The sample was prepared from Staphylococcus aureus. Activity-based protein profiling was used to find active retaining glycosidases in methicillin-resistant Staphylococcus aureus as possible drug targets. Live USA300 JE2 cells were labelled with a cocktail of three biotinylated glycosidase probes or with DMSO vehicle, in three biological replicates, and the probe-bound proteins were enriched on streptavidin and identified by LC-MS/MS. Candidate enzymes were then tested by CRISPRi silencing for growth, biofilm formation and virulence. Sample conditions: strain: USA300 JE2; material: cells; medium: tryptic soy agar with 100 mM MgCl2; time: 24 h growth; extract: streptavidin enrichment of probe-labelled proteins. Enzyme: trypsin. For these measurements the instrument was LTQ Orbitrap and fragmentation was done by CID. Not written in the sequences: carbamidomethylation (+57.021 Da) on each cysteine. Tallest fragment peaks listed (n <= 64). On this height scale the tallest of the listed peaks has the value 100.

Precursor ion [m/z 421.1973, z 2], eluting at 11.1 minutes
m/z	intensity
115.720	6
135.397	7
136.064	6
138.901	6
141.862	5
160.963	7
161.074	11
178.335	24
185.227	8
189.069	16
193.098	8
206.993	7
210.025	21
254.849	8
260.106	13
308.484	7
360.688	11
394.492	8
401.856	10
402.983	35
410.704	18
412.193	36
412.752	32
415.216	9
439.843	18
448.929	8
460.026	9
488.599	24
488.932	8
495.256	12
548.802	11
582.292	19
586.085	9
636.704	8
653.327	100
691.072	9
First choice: GMASYNAK
Chance of being right: 90%
Modified residues: none
Formula: C35H56N10O12S
Mass error: +0.1 ppm
Explained intensity: 37%
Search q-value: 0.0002
Neutral mass: 840.380 Da
Peak identities: a2 at 161.07, b2 at 189.07, b3 at 260.11, precursor-H2O 2+ at 412.19, y4 at 495.26, y5 at 582.29, y6 at 653.33